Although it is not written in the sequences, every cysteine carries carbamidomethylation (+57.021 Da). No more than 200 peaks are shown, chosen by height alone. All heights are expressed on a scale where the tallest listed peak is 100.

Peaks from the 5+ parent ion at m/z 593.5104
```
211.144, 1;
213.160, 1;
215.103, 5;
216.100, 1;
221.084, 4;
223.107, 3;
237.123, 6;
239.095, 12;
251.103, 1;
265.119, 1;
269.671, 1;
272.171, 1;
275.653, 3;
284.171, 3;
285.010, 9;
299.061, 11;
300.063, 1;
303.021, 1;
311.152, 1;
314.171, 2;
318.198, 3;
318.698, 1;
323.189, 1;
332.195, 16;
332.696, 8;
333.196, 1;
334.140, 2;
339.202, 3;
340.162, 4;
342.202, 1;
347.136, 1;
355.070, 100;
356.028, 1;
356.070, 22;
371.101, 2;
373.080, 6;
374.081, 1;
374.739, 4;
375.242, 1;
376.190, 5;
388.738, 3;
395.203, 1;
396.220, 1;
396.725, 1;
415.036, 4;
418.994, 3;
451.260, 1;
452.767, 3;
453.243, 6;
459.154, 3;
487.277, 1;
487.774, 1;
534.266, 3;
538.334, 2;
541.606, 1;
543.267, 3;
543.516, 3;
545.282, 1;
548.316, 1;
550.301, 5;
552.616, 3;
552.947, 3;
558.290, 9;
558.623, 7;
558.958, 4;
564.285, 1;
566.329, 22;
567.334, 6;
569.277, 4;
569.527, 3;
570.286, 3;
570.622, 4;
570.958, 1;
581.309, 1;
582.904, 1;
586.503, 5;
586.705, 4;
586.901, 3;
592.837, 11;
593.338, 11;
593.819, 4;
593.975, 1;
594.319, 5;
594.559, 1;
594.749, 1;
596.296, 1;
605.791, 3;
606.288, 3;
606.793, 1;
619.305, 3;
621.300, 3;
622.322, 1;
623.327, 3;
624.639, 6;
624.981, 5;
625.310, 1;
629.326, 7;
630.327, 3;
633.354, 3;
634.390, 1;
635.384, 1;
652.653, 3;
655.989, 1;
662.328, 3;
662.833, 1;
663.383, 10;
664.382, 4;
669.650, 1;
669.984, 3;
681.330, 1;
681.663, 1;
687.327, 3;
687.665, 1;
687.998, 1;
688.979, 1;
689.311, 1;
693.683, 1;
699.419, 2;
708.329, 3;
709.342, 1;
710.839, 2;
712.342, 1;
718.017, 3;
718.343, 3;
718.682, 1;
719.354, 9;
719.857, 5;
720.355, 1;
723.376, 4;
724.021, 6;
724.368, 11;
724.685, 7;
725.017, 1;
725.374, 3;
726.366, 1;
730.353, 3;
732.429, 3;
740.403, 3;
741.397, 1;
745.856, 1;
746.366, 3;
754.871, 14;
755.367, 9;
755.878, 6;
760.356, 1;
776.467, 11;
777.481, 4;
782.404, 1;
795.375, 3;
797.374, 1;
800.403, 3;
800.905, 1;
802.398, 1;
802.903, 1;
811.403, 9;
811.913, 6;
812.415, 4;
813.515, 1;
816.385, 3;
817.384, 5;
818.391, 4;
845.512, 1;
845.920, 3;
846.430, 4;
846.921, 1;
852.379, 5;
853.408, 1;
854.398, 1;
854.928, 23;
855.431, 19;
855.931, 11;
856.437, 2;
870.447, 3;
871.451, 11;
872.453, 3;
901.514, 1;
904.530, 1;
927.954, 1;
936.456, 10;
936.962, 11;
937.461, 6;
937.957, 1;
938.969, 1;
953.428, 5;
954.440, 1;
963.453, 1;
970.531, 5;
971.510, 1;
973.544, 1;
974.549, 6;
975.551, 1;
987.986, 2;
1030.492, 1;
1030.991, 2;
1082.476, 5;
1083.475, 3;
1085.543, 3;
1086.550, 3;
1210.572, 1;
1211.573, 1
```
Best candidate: TTHLLPIQSTYSLANIKETGSSSSYHK
Reliability: 0.99
Also possible: none
Mods: none | Chemical formula: C130H207N35O44 | Calculated monoisotopic mass: 2962.5036 Da | Precursor error: +4.0 ppm | Matched intensity: 38% | Bond coverage: 21 of 26 | From protein: NK-tumor recognition protein (NKTR, P30414) | Residues: 640-666 | Protein's organism: Homo sapiens | Measured neutral mass: 2962.516 Da | Residues whose order the peaks leave open: T1-H3, S9-T10, S24-Y25, H26-K27
What each peak is:
* 284.17 = y2 +HK
* 534.27 = y4 +SY
* 621.30 = y5 +S
* 311.15 = y5²⁺
* 708.33 = y6 +S
* 795.38 = y7 +S
* 852.38 = y8 +G
* 953.43 = y9 +T
* 1082.48 = y10 +E
* 1210.57 = y11 +K
* 605.79 = y11²⁺
* 662.33 = y12²⁺ +I
* 719.35 = y13²⁺ +N
* 754.87 = y14²⁺ +A
* 811.40 = y15²⁺ +L
* 854.93 = y16²⁺ +S
* 936.46 = y17²⁺ +Y
* 624.64 = y17³⁺
* 1030.49 = y19²⁺ +ST
* 687.33 = y19³⁺
* 340.16 = b3 +TTH
* 453.24 = b4 +L
* 566.33 = b5 +L
* 663.38 = b6 +P
* 332.20 = b6²⁺
* 776.47 = b7 +I
* 388.74 = b7²⁺
* 904.53 = b8 +Q
* 452.77 = b8²⁺
* 710.84 = y13-NH3²⁺
* 745.86 = y14-H2O²⁺
* 746.37 = y14-NH3²⁺
* 802.40 = y15-H2O²⁺
* 845.92 = y16-H2O²⁺
* 846.43 = y16-NH3²⁺
* 927.95 = y17-NH3²⁺
* 1085.54 = y20-H2O²⁺
* 548.32 = b5-H2O
* 323.19 = b6-H2O²⁺
* 973.54 = b9-H2O
* 487.28 = b9-H2O²⁺
* 538.33 = a5
* 635.38 = a6
* 339.20 = PIQ internal
* 332.70 = b6²⁺ M+1
* 333.20 = b6²⁺ M+2
* 487.77 = b9-H2O²⁺ M+1
* 567.33 = b5 M+1
* 606.29 = y11²⁺ M+1
* 606.79 = y11²⁺ M+2
* 662.83 = y12²⁺ M+1
* 664.38 = b6 M+1
* 687.67 = y19³⁺ M+1
* 688.00 = y19³⁺ M+2
* 719.86 = y13²⁺ M+1
* 720.36 = y13²⁺ M+2
* 755.37 = y14²⁺ M+1
* 802.90 = y15-H2O²⁺ M+1
* 855.43 = y16²⁺ M+1
* 855.93 = y16²⁺ M+2
* 856.44 = y16²⁺ M+3
* 936.96 = y17²⁺ M+1
* 937.46 = y17²⁺ M+2
* 937.96 = y17²⁺ M+3
* 954.44 = y9 M+1
* 1030.99 = y19²⁺ M+1
* 1083.48 = y10 M+1
* 1211.57 = y11 M+1

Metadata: The analysed material came from Homo sapiens. Sample details: strain: HEK293T; material: cells. Protein digestion was performed with trypsin. Tandem mass spectra were obtained by HCD.